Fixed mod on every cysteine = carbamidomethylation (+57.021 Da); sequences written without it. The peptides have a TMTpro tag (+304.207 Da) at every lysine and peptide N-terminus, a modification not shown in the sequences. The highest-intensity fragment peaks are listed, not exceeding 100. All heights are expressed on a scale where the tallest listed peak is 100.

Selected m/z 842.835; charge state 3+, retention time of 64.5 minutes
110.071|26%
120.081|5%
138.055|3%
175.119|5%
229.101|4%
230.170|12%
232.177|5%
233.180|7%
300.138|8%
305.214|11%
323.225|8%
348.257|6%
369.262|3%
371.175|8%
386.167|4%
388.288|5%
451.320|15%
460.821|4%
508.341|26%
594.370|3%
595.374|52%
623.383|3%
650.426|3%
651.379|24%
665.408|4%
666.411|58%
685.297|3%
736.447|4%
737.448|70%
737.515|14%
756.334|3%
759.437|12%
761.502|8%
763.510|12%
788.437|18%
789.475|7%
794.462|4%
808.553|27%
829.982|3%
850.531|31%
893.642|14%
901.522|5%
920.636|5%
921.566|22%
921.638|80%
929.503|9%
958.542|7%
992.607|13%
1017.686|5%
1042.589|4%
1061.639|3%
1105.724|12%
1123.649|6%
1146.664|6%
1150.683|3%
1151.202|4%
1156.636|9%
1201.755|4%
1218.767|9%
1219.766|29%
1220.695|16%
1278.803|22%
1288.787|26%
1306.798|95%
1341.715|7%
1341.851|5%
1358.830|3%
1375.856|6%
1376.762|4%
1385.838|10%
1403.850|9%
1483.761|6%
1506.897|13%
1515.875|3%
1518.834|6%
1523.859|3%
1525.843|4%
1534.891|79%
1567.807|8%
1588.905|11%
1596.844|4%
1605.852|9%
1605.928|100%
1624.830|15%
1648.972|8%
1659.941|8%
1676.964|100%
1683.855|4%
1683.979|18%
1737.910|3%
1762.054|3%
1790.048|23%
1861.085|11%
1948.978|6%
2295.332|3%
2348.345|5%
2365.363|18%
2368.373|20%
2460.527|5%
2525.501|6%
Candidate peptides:
1. KALPSNSPMAALAASGK - firm
Mods: only the fixed ones; Molecular formula: C93[13C]21H195N23[15N]6O31S; Matched intensity: 73%; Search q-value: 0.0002; Stretches of unproven order: P4-S5
Fragment assignments: 451.320 [y1] | 508.341 [y2] | 595.374 [y3] | 666.411 [y4] | 737.448 [y5] | 850.531 [y6] | 921.566 [y7] | 992.607 [y8] | 1123.649 [y9] | 1220.695 [y10] | 1605.852 [y14] | 737.515 [b1] | 369.262 [b1^2+] | 808.553 [b2] | 921.638 [b3] | 1105.724 [b5] | 1219.766 [b6] | 1306.798 [b7] | 1403.850 [b8] | 1534.891 [b9] | 1605.928 [b10] | 1676.964 [b11] | 1790.048 [b12] | 1861.085 [b13] | 1201.755 [b6-18] | 1288.787 [b7-18] | 1385.838 [b8-18] | 759.437 [b9-17^2+] | 1588.905 [b10-17] | 794.462 [b10-18^2+] | 1659.941 [b11-17] | 829.982 [b11-18^2+] | 893.642 [a3] | 1278.803 [a7] | 1375.856 [a8] | 1506.897 [a9] | 1648.972 [a11] | 1762.054 [a12] | 229.101 [internal-PM] | 300.138 [internal-PMA] | 371.175 [internal-PMAA] | 386.167 [internal-PSNS] | 305.214 [tag ion]

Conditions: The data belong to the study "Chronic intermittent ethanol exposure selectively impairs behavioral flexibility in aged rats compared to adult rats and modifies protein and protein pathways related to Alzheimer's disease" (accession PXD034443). The sample material stems from Rattus norvegicus. Proteins were cut into peptides with trypsin. MS instrument: Q Exactive HF.